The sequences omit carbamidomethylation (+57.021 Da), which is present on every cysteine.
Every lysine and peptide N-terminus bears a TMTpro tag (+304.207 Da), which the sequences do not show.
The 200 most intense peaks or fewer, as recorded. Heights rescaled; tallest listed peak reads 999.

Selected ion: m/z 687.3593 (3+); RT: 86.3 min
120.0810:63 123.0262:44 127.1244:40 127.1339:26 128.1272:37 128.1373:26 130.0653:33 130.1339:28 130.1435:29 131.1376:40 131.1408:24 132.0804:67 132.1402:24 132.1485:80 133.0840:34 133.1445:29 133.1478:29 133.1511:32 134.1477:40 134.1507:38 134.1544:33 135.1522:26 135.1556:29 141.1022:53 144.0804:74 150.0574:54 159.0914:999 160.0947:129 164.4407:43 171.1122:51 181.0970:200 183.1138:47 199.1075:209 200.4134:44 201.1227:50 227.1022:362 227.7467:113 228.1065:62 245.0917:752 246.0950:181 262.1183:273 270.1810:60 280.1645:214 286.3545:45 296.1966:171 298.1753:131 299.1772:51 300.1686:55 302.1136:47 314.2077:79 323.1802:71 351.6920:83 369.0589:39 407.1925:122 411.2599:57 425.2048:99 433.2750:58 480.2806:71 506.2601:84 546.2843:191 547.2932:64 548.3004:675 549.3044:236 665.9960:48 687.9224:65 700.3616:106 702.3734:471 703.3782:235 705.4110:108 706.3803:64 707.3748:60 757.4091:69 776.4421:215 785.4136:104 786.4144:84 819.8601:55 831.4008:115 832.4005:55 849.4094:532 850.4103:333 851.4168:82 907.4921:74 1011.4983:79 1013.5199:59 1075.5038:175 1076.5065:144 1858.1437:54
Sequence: GADPGM[+15.9949]PEPTVLSLLWG
Probability: 90%
Monoisotopic mass: 2059.0621 Da; Share of listed intensity explained: 67%; Organism: Homo sapiens; Precursor neutral mass: 2059.056 Da
Annotated peaks: 127.12 is tag reporter, 127.13 is tag reporter, 128.13 is tag reporter, 128.14 is tag reporter, 130.13 is tag reporter, 130.14 is tag reporter, 131.14 is tag reporter, 131.14 is tag reporter, 132.14 is tag reporter, 132.15 is tag reporter, 133.14 is tag reporter, 133.15 is tag reporter, 133.15 is tag reporter, 134.15 is tag reporter, 134.15 is tag reporter, 134.15 is tag reporter, 135.15 is tag reporter, 135.16 is tag reporter, 159.09 is Imm-W, 160.09 is Imm-W isotope, 171.11 is internal PT-CO, 181.10 is internal PT-H2O, 183.11 is internal TV-H2O, 199.11 is internal PT, 201.12 is internal TV, 227.10 is internal PE, 228.11 is internal PE isotope, 262.12 is y2, 280.16 is internal PTV-H2O, 296.20 is internal TVL-H2O, 298.18 is internal PTV, 299.18 is internal PTV isotope, 300.17 is internal LW, 314.21 is internal TVL, 411.26 is internal PTVL, 425.20 is internal PEPT, 433.28 is b2, 548.30 is b3, 549.30 is b3 isotope, 702.37 is b5, 703.38 is b5 isotope, 785.41 is b6-CH4SO, 786.41 is b6-CH4SO isotope, 831.40 is b6-H2O, 832.40 is b6-H2O isotope, 849.41 is b6, 850.41 is b6 isotope, 851.42 is b6 2nd isotope, 1075.50 is b8, 1076.51 is b8 isotope

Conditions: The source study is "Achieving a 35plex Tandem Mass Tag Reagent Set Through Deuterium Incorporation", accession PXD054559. The sample analysed here came from Homo sapiens. Enzyme used for proteolysis: trypsin. Fragmentation by HCD.